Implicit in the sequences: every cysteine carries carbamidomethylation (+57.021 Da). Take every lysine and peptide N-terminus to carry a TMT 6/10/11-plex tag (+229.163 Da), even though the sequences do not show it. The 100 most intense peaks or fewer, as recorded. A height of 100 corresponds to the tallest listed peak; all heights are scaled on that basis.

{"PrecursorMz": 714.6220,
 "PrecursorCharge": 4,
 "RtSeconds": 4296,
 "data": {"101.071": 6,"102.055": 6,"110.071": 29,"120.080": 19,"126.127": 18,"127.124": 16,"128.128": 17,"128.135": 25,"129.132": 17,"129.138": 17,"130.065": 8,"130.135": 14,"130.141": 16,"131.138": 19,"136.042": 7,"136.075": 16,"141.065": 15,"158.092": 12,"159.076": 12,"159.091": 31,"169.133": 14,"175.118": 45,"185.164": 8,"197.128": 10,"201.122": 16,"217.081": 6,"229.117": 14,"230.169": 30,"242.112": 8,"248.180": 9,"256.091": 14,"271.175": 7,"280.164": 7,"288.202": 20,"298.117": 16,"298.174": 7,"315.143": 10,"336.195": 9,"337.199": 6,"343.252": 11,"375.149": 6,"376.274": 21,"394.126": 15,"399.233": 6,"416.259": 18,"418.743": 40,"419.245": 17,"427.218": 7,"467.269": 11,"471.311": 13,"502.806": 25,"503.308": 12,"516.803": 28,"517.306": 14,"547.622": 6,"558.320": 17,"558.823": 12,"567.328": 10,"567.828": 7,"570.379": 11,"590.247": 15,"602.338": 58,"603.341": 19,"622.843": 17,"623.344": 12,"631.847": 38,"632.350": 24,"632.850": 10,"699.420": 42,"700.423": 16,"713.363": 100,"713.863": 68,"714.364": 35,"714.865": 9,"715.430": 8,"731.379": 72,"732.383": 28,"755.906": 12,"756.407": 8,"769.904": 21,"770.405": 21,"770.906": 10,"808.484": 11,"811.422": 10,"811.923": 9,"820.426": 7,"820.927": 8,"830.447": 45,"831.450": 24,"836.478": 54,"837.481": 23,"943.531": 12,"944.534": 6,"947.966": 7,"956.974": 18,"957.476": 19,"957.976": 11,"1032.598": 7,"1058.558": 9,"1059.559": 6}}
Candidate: LQVEHPVTEM[+31.9898]ITGTDLVEWQLR 90%
Modifications: dioxidation on M10
Calculated monoisotopic mass: 2854.4738 Da
Precursor error: -5.2 ppm
Share of listed intensity explained: 77%
Protein match: Methylcrotonoyl-CoA carboxylase subunit alpha, mitochondrial (Mccc1, Q99MR8)
Location: 336-357
Organism: Mus musculus
Residues the ladder does not order: M10-I11, G13-T14
What each peak is: 175.118 y1 +R | 288.202 y2 +L | 416.259 y3 +Q | 602.338 y4 +W | 731.379 y5 +E | 830.447 y6 +V | 943.531 y7 +L | 1058.558 y8 +D | 343.252 b1 +L | 471.311 b2 +Q | 570.379 b3 +V | 699.420 b4 +E | 836.478 b5 +H | 418.743 b5 2+ | 467.269 b6 2+ +P | 1032.598 b7 +V | 516.803 b7 2+ | 567.328 b8 2+ +T | 631.847 b9 2+ +E | 769.904 b11 2+ +M[+31.9898]I | 820.426 b12 2+ +T | 956.974 b15 2+ +GTD | 158.092 y1-NH3 | 271.175 y2-NH3 | 399.233 y3-NH3 | 558.320 b8-H2O 2+ | 622.843 b9-H2O 2+ | 811.422 b12-H2O 2+ | 947.966 b15-H2O 2+ | 808.484 a5 | 141.065 int. TG-H2O | 159.076 int. TG | 169.133 int. PV-CO | 197.128 int. PV | 201.122 int. VT | 217.081 int. TD | 229.117 int. VE | 280.164 int. PVT-H2O | 298.174 int. PVT | 315.143 int. WQ | 375.149 int. TGTD | 394.126 int. TEM[+31.9898] | 427.218 int. PVTE | 590.247 int. PVTEM[+31.9898] | 101.071 imm. Q | 102.055 imm. E | 110.071 imm. H | 159.091 imm. W | 230.169 cleaved tag | 126.127 reporter ion | 127.124 reporter ion | 128.128 reporter ion | 128.135 reporter ion | 129.132 reporter ion | 129.138 reporter ion | 130.135 reporter ion | 130.141 reporter ion | 131.138 reporter ion | 419.245 b5 2+ 13C | 517.306 b7 2+ 13C | 558.823 b8-H2O 2+ 13C | 567.828 b8 2+ 13C | 603.341 y4 13C | 623.344 b9-H2O 2+ 13C | 632.350 b9 2+ 13C | 632.850 b9 2+ 13C2 | 700.423 b4 13C | 732.383 y5 13C | 770.405 b11 2+ 13C | 770.906 b11 2+ 13C2 | 811.923 b12-H2O 2+ 13C | 820.927 b12 2+ 13C | 831.450 y6 13C | 837.481 b5 13C | 944.534 y7 13C | 957.476 b15 2+ 13C | 957.976 b15 2+ 13C2 | 1059.559 y8 13C

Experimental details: Species: Mus musculus. Proteins were digested with trypsin. MS instrument: Q Exactive Plus | fragmentation: HCD.